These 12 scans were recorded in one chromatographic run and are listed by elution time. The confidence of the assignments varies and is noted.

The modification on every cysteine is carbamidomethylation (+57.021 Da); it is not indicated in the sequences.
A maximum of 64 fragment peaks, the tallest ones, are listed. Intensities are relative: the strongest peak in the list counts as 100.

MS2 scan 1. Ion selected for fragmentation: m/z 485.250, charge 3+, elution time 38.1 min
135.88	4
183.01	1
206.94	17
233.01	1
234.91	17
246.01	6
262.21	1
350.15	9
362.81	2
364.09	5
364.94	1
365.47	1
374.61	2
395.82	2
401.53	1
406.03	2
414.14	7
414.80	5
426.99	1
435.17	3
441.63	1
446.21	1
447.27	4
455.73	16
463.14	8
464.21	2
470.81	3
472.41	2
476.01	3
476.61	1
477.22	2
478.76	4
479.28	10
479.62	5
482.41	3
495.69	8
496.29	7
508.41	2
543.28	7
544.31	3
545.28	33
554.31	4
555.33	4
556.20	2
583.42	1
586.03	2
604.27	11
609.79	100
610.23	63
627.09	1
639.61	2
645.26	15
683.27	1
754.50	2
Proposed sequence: YAEVYQRPAEAR selected as M+1
Match probability: 99%
Peaks accounted for:
  206.94 a2
  234.91 b2
  246.01 y2
  350.15 y6(2+)
  364.09 b3
  364.94 b3 13C
  414.14 y7(2+)
  435.17 a4
  455.73 b7(2+)
  463.14 b4
  464.21 b4 13C
  479.28 p-18(3+)
  543.28 y5
  544.31 y5 13C
  545.28 y9(2+)
  604.27 b10(2+)
  609.79 y10(2+)
  645.26 y11(2+)

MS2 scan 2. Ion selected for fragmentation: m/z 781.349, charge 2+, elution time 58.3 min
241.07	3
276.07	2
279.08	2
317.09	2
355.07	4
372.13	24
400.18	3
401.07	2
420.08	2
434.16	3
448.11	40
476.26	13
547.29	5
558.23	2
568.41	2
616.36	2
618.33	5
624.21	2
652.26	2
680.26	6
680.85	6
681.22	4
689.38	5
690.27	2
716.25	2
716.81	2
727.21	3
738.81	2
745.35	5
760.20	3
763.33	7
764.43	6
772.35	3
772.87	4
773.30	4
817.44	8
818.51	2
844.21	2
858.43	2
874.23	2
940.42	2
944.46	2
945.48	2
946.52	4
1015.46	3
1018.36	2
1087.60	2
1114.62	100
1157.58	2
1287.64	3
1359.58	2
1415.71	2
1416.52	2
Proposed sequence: MAGGMPAEGAAAAAEEK
Match probability: 99%
Peaks accounted for:
  276.07 y2
  372.13 y8-18(2+) or y8-17(2+)
  400.18 y9-18(2+)
  448.11 b5
  476.26 y4
  547.29 y5
  618.33 y6
  680.26 y15(2+)
  689.38 y7
  690.27 y7 13C
  745.35 b8
  772.35 p-18(2+)
  817.44 y9
  818.51 y9 13C
  944.46 b11
  946.52 y10
  1015.46 b12
  1114.62 y12
  1157.58 b14
  1359.58 y15
  1415.71 b16
  1416.52 b16 13C

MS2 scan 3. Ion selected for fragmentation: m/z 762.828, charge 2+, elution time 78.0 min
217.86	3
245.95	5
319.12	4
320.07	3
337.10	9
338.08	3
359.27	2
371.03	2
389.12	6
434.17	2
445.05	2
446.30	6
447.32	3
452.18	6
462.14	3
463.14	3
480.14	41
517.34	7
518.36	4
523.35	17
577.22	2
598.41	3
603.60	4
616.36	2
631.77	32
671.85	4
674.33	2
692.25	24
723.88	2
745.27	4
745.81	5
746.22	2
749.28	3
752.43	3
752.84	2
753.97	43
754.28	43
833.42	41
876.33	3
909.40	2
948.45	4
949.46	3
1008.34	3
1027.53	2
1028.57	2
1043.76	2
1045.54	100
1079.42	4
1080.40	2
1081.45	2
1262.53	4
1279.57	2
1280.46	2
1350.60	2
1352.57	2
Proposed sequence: FDGCPN[Deamidated]GCVASIAR
Match probability: 99%
Peaks accounted for:
  320.07 b3
  359.27 y3
  446.30 y4
  452.18 a4
  462.14 b4-18
  463.14 b4-17
  480.14 b4
  517.34 y5
  523.35 y10(2+)
  577.22 b5
  598.41 y6-18
  616.36 y6
  631.77 y12(2+)
  692.25 b6
  749.28 b7
  754.28 p-18(2+)
  833.42 y8
  909.40 b8
  948.45 y9
  949.46 y9 13C
  1008.34 b9
  1027.53 y10-18
  1045.54 y10
  1079.42 b10
  1080.40 b10 13C
  1279.57 b12
  1280.46 b12 13C
  1350.60 b13

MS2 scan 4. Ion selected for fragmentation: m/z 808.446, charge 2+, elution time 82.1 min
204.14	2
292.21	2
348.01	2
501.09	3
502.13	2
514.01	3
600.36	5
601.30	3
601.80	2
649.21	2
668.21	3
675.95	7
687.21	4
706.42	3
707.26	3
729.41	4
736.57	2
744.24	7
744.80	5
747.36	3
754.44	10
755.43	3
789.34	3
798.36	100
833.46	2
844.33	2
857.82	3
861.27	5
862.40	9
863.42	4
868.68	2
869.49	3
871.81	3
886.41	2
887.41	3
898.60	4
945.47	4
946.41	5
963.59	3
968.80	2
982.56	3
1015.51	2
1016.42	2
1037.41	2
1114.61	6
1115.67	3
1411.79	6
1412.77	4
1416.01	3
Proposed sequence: TYHVVFNPPKVEGK selected as M+1
Match probability: 90%
Peaks accounted for:
  204.14 y2
  501.09 b4
  600.36 b5
  601.30 b5 13C
  675.95 y12(2+)
  729.41 b6-18
  736.57 y7-18
  747.36 b6
  754.44 y7
  755.43 y7 13C
  833.46 a7
  844.33 b7-17
  861.27 b7
  868.68 y8
  1015.51 y9
  1037.41 b9-18
  1114.61 y10
  1115.67 y10 13C
  1411.79 b12
  1412.77 b12 13C

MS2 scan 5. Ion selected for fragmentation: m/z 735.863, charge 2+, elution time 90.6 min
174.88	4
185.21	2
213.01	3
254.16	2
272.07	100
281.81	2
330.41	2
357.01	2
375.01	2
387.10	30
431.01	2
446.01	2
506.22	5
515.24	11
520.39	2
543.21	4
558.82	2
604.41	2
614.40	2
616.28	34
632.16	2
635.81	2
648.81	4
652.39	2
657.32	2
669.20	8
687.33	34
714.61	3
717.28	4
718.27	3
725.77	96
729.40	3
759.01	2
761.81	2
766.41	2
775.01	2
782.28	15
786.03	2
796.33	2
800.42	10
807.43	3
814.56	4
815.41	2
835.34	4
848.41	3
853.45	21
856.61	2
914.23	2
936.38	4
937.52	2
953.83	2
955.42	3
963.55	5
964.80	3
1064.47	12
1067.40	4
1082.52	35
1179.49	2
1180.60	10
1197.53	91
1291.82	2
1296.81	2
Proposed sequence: VGMSMYLATQDPR selected as M+2
Match probability: 99%
Peaks accounted for:
  272.07 y2
  387.10 y3
  506.22 b5
  515.24 y4
  616.28 y5
  669.20 b6
  687.33 y6
  725.77 p-18(2+)
  782.28 b7
  800.42 y7
  835.34 b8-18
  853.45 b8
  936.38 b9-18
  937.52 b9-18 13C
  963.55 y8
  1064.47 b10-18
  1082.52 b10
  1179.49 b11-18
  1180.60 b11-17
  1197.53 b11

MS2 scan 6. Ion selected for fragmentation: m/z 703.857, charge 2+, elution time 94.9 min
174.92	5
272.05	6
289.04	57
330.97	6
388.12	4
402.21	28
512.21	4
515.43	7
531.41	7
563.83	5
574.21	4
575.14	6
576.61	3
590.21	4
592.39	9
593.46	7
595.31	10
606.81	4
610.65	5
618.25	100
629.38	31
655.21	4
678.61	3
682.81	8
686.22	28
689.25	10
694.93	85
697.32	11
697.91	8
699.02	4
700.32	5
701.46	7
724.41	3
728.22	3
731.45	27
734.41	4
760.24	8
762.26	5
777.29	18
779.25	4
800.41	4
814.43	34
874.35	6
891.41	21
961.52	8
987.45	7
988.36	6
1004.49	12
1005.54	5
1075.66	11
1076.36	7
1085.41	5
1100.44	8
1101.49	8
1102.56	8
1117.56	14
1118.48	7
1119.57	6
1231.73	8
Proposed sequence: GLCGGFNANLINR selected as M+1
Match probability: 99%
Peaks accounted for:
  272.05 y2-17
  289.04 y2
  388.12 b4
  402.21 y3
  515.43 y4
  574.21 b6-18
  592.39 b6
  618.25 y11(2+)
  629.38 y5
  689.25 b7-17
  700.32 y6
  760.24 b8-17
  777.29 b8
  814.43 y7
  874.35 b9-17
  891.41 b9
  961.52 y8
  987.45 b10-17
  1004.49 b10
  1005.54 b10 13C
  1075.66 y10
  1100.44 b11-17
  1117.56 b11
  1118.48 b11 13C
  1231.73 b12

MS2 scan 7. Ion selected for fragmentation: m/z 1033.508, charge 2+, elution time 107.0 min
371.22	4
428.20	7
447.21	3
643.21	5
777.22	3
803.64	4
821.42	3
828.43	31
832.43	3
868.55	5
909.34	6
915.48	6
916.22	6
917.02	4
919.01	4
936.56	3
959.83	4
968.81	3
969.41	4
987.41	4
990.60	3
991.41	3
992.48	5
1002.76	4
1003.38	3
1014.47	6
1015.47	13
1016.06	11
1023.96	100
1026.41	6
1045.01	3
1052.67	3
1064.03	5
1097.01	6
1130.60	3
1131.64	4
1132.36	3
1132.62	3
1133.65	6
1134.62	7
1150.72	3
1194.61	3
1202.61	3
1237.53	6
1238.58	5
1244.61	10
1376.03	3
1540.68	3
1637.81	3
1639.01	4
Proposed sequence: FTTLAGVMGGGASSPGFVGHSK selected as M+1
Match probability: 99%
Peaks accounted for:
  371.22 y3
  428.20 y4
  821.42 b8
  828.43 y8
  915.48 y9
  992.48 b11
  1023.96 p-18(2+)
  1130.60 y12
  1237.53 b14
  1238.58 b14 13C
  1244.61 y14
  1637.81 b18

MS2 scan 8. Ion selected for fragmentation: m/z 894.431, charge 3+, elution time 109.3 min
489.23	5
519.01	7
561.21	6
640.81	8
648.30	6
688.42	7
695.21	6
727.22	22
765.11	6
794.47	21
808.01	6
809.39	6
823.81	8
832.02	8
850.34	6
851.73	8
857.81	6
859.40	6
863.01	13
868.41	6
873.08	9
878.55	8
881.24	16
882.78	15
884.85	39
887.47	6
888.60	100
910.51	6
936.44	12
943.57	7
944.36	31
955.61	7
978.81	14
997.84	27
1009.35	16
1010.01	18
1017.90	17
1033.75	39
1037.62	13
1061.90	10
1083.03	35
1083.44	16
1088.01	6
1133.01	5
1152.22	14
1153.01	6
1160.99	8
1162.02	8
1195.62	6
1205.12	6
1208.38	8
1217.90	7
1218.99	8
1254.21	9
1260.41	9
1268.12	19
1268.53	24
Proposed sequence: N[Deamidated]GTGSVVAYESYGDKDQDFSAQLTK
Match probability: 90%
Peaks accounted for:
  640.81 y11(2+)
  727.22 y13(2+)
  794.47 y7
  850.34 b9
  888.60 p-18(3+)
  944.36 b18(2+)
  997.84 y17(2+)
  1017.90 b19(2+)
  1033.75 y18(2+)
  1037.62 y9
  1061.90 b20(2+)
  1083.03 y19(2+)
  1152.22 b22-18(2+)
  1160.99 b22(2+)
  1268.12 b24(2+)

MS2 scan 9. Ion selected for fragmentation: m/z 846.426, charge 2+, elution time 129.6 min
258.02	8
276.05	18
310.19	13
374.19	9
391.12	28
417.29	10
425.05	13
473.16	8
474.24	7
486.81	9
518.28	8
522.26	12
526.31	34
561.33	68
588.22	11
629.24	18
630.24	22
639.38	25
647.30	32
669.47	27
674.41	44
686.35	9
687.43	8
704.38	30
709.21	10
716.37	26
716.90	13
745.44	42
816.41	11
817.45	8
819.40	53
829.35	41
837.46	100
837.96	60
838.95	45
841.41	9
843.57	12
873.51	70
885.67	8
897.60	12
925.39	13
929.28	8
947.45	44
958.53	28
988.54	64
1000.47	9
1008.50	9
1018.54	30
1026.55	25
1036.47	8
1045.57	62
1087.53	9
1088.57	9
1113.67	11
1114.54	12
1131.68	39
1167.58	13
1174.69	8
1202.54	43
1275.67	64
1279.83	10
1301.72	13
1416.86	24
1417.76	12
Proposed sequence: FLGVTEGN[Deamidated]GAALGLDEK
Match probability: 99%
Peaks accounted for:
  276.05 y2
  374.19 y3-17
  391.12 y3
  417.29 b4
  518.28 b5
  561.33 y5
  647.30 b6
  674.41 y6
  686.35 b7-18
  704.38 b7
  716.37 y15(2+)
  745.44 y7
  816.41 y8
  819.40 b8
  837.46 p-18(2+)
  873.51 y9
  947.45 b10
  988.54 y10
  1000.47 b11-18
  1018.54 b11
  1045.57 y11
  1113.67 b12-18
  1114.54 b12-17
  1131.68 b12
  1174.69 y12
  1275.67 y13
  1301.72 b14
  1416.86 b15
  1417.76 b15 13C

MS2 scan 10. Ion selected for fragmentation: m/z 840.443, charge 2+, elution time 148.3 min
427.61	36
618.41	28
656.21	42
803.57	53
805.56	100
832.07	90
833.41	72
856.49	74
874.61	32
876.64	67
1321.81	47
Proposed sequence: AELIAGTFAPFSGELR selected as M+1
Match probability: 90%
Peaks accounted for:
  803.57 b8
  805.56 y7
  856.49 b9-18
  874.61 b9
  876.64 y8

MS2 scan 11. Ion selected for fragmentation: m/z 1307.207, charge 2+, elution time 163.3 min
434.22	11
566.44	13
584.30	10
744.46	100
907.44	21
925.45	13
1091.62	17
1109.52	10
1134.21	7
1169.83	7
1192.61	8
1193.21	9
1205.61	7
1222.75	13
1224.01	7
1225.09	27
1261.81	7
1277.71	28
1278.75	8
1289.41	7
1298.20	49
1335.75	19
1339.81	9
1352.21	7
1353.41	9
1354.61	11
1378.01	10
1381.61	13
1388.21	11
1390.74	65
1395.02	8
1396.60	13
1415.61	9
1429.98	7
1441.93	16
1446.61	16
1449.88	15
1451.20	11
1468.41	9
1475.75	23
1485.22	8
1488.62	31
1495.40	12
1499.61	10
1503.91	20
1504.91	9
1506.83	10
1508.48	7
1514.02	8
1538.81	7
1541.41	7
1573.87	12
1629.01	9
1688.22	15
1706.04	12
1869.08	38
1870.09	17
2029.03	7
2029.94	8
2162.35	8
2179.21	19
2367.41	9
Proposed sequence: TGAQLLPEDLALLNQQYPNVSTVK selected as M+1
Match probability: 90%
Peaks accounted for:
  434.22 y4
  566.44 b6-18
  584.30 b6
  744.46 y7
  907.44 b9-18 or y8
  925.45 b9
  1091.62 b11-18
  1109.52 b11
  1192.61 y21(2+)
  1205.61 b12-17
  1222.75 b12
  1277.71 y11
  1278.75 y11 13C
  1335.75 b13
  1390.74 y12
  1449.88 b14
  1503.91 y13
  1504.91 y13 13C
  1706.04 b16
  1869.08 b17
  1870.09 b17 13C
  2029.03 y18
  2029.94 y18 13C
  2162.35 b20-17
  2179.21 b20
  2367.41 b22

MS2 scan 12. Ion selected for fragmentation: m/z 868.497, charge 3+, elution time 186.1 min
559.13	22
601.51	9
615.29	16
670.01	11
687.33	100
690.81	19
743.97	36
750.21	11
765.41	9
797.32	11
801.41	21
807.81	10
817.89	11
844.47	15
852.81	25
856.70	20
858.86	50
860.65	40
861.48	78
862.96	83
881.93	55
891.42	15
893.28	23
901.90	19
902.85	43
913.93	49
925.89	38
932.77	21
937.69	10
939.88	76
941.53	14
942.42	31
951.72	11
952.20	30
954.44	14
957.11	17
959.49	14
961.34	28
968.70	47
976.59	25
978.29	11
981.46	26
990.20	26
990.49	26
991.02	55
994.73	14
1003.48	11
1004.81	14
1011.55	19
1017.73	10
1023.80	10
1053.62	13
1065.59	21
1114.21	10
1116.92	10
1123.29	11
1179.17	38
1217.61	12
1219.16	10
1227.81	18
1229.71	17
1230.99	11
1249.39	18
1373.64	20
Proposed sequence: IIAAKPDFIFLPNNYNEVALIVK selected as M+1
Match probability: 80%
Next best: another sequence or form [20%]
Peaks accounted for:
  615.29 b11(2+)
  687.33 y12(2+)
  743.97 y13(2+)
  1053.62 y18(2+)
  1179.17 b21(2+)
  1229.71 b11
  1373.64 y12

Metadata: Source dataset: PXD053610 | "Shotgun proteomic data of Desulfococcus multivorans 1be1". Sample species: Desulfococcus multivorans DSM 2059. Experimental condition: strain: 1be1 (DSM 2059); material: cells; extract: whole-cell lysate, tryptic digest (soluble proteins, shotgun). Enzyme: trypsin. Acquisition instrument: Bruker Daltonics amaZon series. Fragment masses are of low resolution, good to about 0.5 m/z.